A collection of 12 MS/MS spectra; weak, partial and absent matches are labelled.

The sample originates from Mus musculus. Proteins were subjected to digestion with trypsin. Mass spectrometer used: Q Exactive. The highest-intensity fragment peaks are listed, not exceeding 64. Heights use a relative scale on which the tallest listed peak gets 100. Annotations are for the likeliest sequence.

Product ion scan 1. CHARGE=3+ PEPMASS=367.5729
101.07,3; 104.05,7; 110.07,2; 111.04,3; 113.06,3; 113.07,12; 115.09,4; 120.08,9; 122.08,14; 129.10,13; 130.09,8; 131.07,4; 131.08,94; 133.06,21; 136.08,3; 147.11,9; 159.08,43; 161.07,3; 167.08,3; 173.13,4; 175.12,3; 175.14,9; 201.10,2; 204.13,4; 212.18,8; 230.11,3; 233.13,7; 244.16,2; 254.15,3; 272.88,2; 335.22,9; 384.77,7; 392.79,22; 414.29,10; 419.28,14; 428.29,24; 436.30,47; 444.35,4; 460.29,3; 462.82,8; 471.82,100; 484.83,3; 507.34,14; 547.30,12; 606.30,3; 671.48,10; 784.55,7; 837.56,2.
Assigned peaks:
  175.12 y1
  671.48 y5
  784.55 y6
  392.79 y6(2+)
  436.30 y7(2+)
Top hit: LDSLLKRVR selected as M+1 (40%)

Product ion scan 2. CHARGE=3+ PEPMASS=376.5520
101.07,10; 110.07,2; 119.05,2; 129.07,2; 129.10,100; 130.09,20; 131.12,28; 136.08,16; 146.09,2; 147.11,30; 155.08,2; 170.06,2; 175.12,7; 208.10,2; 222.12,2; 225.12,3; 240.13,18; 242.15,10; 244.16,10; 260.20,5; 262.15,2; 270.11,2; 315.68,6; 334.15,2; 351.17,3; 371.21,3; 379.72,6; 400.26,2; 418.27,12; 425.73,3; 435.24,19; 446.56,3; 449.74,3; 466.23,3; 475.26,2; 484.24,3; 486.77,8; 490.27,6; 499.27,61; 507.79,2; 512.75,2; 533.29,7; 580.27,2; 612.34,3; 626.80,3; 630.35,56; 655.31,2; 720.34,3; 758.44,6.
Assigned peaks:
  147.11 y1
  260.20 y2
  418.27 y4
  533.29 y5
  630.35 y6
  315.68 y6(2+)
  758.44 y7
  379.72 y7(2+)
  507.79 y9(2+)
  242.15 b2
  129.10 y1-18
  130.09 y1-17
  400.26 y4-18
  612.34 y6-18
  371.21 y7-17(2+)
  435.24 y8-17(2+)
  499.27 y9-17(2+)
  225.12 b2-17
  425.73 b8-18(2+)
  270.11 int PDG
  484.24 int PDGTI
  101.07 Q immonium
Top hit: LQQKPDGTIK (99%)

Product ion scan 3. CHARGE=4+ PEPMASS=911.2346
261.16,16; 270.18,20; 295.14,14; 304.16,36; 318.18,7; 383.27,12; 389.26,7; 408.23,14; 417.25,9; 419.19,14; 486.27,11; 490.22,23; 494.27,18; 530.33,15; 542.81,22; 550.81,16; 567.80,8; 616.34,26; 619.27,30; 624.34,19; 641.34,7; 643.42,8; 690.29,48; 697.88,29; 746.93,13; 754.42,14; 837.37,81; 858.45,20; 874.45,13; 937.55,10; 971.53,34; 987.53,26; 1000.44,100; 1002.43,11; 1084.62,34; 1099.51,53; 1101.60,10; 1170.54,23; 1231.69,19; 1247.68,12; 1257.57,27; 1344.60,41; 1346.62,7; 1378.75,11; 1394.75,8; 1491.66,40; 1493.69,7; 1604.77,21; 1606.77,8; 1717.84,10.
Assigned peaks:
  304.16 y2
  419.19 y3
  490.22 y4
  619.27 y5
  837.37 y7
  1000.44 y8
  1099.51 y9
  1170.54 y10
  1257.57 y11
  1344.60 y12
  1491.66 y13
  1604.77 y14
  1717.84 y15
  874.45 b8
  987.53 b9
  494.27 b9(2+)
  550.81 b10(2+)
  1247.68 b11
  624.34 b11(2+)
  1394.75 b12
  697.88 b12(2+)
  754.42 b13(2+)
  261.16 int IF
  270.18 int IGV
  295.14 int FF
  318.18 int FIG
  383.27 int IGVI
  408.23 int IFF
  417.25 int FIGV
Top hit: ASM[Oxidation]RELGLLIFFLFIGVILFSSAVYFAEADER selected as M+1 (99%)

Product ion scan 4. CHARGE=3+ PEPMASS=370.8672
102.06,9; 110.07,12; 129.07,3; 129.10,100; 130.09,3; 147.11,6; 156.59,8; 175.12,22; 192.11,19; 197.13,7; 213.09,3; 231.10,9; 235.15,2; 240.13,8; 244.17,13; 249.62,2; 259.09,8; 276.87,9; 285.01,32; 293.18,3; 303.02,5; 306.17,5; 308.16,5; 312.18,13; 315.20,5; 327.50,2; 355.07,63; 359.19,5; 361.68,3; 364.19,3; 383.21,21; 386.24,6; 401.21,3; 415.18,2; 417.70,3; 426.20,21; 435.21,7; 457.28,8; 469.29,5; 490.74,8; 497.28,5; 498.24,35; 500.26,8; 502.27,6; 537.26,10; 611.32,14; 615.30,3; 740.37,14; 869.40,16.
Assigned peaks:
  175.12 y1
  312.18 y2
  156.59 y2(2+)
  383.21 y3
  192.11 y3(2+)
  498.24 y4
  249.62 y4(2+)
  611.32 y5
  306.17 y5(2+)
  740.37 y6
  869.40 y7
  435.21 y7(2+)
  361.68 y6-18(2+)
  426.20 y7-18(2+)
  490.74 y8-17(2+)
  102.06 E immonium
  110.07 H immonium
Top hit: IKEEIDAHR (99%)

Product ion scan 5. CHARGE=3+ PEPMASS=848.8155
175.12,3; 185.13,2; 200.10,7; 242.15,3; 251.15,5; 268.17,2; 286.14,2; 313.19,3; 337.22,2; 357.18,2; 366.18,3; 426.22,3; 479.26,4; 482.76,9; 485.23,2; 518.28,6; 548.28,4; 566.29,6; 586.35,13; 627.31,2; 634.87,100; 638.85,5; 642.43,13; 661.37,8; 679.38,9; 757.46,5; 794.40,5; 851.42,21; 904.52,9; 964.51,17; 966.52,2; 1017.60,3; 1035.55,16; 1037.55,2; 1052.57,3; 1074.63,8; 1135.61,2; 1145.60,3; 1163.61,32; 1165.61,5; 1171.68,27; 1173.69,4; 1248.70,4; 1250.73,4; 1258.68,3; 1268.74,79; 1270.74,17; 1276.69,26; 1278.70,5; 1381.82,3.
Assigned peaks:
  175.12 y1
  642.43 y6
  757.46 y7
  904.52 y8
  1017.60 y9
  1074.63 y10
  1171.68 y11
  586.35 y11(2+)
  1268.74 y12
  634.87 y12(2+)
  1381.82 y13
  251.15 b2
  366.18 b3
  479.26 b4
  566.29 b5
  679.38 b6
  794.40 b7
  851.42 b8
  426.22 b8(2+)
  964.51 b9
  482.76 b9(2+)
  1035.55 b10
  518.28 b10(2+)
  1163.61 b11
  1276.69 b12
  638.85 b12(2+)
  1250.73 y12-18
  548.28 b5-18
  661.37 b6-18
  1145.60 b11-18
  1258.68 b12-18
  1135.61 a11
  1248.70 a12
  185.13 int LA
  200.10 int AQ
  242.15 int QL
  268.17 int PGL
  286.14 int IN[Deamidated]G
  313.19 int LAQ
  357.18 int N[Deamidated]GLA
  627.31 int PPGLFD
Top hit: HLDLSIN[Deamidated]GLAQLPPGLFDGLLALR (99%)

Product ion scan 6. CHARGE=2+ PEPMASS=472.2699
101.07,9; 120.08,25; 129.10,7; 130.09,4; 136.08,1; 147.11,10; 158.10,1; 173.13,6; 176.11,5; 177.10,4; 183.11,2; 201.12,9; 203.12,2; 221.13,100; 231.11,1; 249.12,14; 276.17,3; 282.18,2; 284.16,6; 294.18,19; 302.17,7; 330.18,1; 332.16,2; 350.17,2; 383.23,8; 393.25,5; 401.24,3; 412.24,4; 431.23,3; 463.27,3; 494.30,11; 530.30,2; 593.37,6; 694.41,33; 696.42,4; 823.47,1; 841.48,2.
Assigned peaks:
  147.11 y1
  593.37 y5
  694.41 y6
  841.48 y7
  249.12 b2
  350.17 b3
  129.10 y1-18
  130.09 y1-17
  823.47 y7-18
  412.24 y7-18(2+)
  231.11 b2-18
  332.16 b3-18
  221.13 a2
  120.08 F immonium
  136.08 Y immonium
Top hit: TFTYLAVK selected as M+1 (98%)

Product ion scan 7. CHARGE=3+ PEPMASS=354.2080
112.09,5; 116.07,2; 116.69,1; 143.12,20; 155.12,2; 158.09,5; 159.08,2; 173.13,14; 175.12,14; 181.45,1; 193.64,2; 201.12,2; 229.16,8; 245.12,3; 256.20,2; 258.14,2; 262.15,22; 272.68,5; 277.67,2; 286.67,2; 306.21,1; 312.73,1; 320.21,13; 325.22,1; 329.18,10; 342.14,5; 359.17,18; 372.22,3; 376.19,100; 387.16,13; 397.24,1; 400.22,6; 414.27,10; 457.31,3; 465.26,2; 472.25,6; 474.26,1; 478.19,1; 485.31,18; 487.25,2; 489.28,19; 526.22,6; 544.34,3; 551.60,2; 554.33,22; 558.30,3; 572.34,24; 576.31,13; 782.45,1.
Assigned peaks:
  175.12 y1
  262.15 y2
  376.19 y3
  489.28 y4
  576.31 y5
  256.20 b2
  414.27 b4
  485.31 b5
  572.34 b6
  286.67 b6(2+)
  158.09 y1-17
  245.12 y2-17
  359.17 y3-17
  472.25 y4-17
  558.30 y5-18
  465.26 y9-18(2+)
  325.22 b3-18
  397.24 b4-17
  554.33 b6-18
  277.67 b6-18(2+)
  457.31 a5
  544.34 a6
  159.08 int SA
  173.13 int SL-28
  201.12 int SL
  372.22 int K[Methyl]SAA
  112.09 R-17 immonium
Top hit: LK[Methyl]SAASLNSR (85%)

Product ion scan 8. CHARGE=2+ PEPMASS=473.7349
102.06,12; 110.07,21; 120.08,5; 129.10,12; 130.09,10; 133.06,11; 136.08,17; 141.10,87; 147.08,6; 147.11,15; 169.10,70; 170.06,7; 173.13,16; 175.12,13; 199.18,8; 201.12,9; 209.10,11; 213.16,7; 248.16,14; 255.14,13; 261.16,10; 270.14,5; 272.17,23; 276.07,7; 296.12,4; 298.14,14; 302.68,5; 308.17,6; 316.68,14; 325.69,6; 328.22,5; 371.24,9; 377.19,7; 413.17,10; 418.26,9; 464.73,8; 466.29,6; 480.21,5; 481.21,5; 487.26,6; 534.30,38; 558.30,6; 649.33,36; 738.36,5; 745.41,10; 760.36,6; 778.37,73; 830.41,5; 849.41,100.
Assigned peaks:
  175.12 y1
  272.17 y2
  371.24 y3
  534.30 y4
  649.33 y5
  778.37 y6
  849.41 y7
  169.10 b2
  298.14 b3
  413.17 b4
  255.14 y2-17
  760.36 y6-18
  141.10 a2
  270.14 a3
  464.73 p-18(2+)
  102.06 E immonium
  136.08 Y immonium
Top hit: PAEDYVPR (99%)

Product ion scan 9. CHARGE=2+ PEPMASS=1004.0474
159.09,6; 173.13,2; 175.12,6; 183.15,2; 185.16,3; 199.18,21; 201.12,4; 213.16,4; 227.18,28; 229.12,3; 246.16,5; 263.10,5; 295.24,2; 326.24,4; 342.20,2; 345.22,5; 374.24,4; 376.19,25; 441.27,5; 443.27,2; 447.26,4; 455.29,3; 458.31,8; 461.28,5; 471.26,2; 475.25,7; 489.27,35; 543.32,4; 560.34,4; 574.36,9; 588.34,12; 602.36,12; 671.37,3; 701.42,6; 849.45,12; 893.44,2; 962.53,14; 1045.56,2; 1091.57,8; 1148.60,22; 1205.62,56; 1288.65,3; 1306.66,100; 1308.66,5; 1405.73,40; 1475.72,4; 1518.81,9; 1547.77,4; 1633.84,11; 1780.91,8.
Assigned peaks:
  175.12 y1
  246.16 y2
  345.22 y3
  458.31 y4
  849.45 y7
  962.53 y8
  1091.57 y9
  1148.60 y10
  1205.62 y11
  1306.66 y12
  1405.73 y13
  1518.81 y14
  1633.84 y15
  1780.91 y16
  227.18 b2
  374.24 b3
  489.27 b4
  602.36 b5
  701.42 b6
  1045.56 b10
  1288.65 y12-18
  471.26 b4-18
  199.18 a2
  461.28 a4
  574.36 a5
  173.13 int VT-28
  185.16 int LV-28
  201.12 int VT
  213.16 int LV
  229.12 int DL
  263.10 int FD
  376.19 int IFD
  475.25 int FDLV
Top hit: LIFDLVTGGELFEDIVAR (99%)

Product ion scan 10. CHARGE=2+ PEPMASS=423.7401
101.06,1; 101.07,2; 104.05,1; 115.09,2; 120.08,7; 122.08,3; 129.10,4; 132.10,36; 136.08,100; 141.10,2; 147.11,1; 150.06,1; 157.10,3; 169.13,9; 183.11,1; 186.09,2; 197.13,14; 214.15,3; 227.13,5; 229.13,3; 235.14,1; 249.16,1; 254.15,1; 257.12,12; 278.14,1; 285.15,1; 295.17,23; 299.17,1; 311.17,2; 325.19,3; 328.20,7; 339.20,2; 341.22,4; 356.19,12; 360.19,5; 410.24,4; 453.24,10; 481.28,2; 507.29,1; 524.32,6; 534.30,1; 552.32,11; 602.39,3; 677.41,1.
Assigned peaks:
  132.10 y1
  295.17 y2
  157.10 b2
  285.15 b4
  356.19 b5
  453.24 b6
  552.32 b7
  534.30 b7-18
  129.10 a2
  328.20 a5
  524.32 a7
  169.13 int PV-28
  186.09 int GAG
  197.13 int PV
  257.12 int GAGA
  325.19 int GAPV
  360.19 int PVY
  136.08 Y immonium
Top hit: VGAGAPVYL (99%)

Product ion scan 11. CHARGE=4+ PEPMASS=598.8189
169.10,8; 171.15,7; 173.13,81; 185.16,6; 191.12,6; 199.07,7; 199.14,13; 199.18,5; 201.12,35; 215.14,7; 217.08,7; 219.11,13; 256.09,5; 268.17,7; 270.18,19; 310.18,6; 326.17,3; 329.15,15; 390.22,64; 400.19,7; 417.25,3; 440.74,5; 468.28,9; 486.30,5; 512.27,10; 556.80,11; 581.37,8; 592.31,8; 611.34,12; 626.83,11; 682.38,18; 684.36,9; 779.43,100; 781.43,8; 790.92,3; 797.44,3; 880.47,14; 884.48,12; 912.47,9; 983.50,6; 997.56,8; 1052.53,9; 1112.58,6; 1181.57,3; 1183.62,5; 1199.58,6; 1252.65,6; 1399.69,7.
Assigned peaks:
  310.18 y2
  512.27 y4
  611.34 y5
  682.38 y6
  779.43 y7
  390.22 y7(2+)
  880.47 y8
  440.74 y8(2+)
  201.12 b2
  884.48 b8
  997.56 b9
  1112.58 b10
  556.80 b10(2+)
  1183.62 b11
  592.31 b11(2+)
  1399.69 b13
  1252.65 b12-18
  626.83 b12-18(2+)
  173.13 a2
  169.10 int PA
  199.07 int SE-18
  215.14 int LT
  217.08 int SE
  268.17 int PAV
  326.17 int PEV
Top hit: TVTEKPEVIDASELTPAVTTYK (99%)

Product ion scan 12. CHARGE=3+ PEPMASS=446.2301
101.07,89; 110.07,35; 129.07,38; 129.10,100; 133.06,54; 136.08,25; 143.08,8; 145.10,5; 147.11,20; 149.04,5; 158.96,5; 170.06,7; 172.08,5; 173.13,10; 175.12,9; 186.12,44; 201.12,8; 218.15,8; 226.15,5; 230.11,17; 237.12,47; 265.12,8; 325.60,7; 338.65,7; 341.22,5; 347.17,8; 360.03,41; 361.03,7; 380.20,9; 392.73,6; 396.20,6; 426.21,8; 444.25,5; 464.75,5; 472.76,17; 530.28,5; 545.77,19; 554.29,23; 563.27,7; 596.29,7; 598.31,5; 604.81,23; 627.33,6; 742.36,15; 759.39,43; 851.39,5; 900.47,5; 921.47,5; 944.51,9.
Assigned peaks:
  133.06 y1
  426.21 y4
  563.27 y5
  759.39 y7
  380.20 y7(2+)
  444.25 y8(2+)
  944.51 y9
  472.76 y9(2+)
  554.29 y10(2+)
  604.81 y11(2+)
  129.07 b2
  230.11 b3
  742.36 y7-17
  545.77 y10-17(2+)
  101.07 a2
  186.12 int GK
  226.15 int KP
  237.12 int TY-28
  265.12 int TY
  627.33 int PVHHGV
  110.07 H immonium
  136.08 Y immonium
Top hit: GATYGKPVHHGVN (99%)